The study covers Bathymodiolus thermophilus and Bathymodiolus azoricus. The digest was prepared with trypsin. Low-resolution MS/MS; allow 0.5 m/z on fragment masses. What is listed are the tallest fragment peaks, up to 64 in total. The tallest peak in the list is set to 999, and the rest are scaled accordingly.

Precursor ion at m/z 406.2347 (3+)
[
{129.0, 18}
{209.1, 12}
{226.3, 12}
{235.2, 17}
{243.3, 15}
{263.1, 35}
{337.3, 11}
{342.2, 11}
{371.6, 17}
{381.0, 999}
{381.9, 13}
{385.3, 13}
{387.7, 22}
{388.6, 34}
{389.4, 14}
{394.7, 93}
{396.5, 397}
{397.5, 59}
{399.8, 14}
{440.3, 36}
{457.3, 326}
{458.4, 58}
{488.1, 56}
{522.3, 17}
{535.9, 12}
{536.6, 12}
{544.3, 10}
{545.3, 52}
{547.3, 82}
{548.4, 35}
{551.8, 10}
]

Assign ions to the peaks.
[(381.0, "y7 2+"), (394.7, "b7 2+"), (440.3, "b4-NH3"), (457.3, "b4"), (458.4, "b4 iso1"), (488.1, "y9 2+"), (545.3, "y5")]

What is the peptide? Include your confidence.
NKVDSKDIVAK (0.99)

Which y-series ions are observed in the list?
y5, y7 and y9.

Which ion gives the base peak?
The ion at m/z 381.0 is y7 2+, corresponding to the last 7 residues (SKDIVAK), charge 2+.